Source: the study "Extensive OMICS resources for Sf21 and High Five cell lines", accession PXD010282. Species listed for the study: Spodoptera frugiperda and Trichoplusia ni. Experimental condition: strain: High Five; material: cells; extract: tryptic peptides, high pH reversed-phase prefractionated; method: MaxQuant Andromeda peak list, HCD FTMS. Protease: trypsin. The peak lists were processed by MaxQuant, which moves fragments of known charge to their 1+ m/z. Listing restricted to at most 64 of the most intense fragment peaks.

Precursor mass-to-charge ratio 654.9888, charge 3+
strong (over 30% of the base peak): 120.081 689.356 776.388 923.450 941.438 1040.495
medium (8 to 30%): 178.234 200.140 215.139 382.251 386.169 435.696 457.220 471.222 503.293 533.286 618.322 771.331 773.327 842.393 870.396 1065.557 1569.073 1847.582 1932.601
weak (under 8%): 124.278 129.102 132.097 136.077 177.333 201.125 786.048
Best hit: PDDRSEAVAVFSADTLNR
P(correct): 0.90
Close rivals: none
Modified residues: none | Monoisotopic mass: 1961.9443 Da | Precursor error: +0.1 ppm | Protein match: Staphylococcal nuclease domain-containing protein 1 (LOC113498757, A0A7E5W287) | Termini: one end was not made by the enzyme | Order not shown by the fragments: P1-A7, T15-R18
Fragment matches:
120.081,immonium F
215.139,int. TL
386.169,b7++
435.696,b8++
471.222,b9++
503.293,y4
618.322,y5
689.356,y6
771.331,b7
776.388,y7
870.396,b8
923.450,y8
941.438,b9
1040.495,b10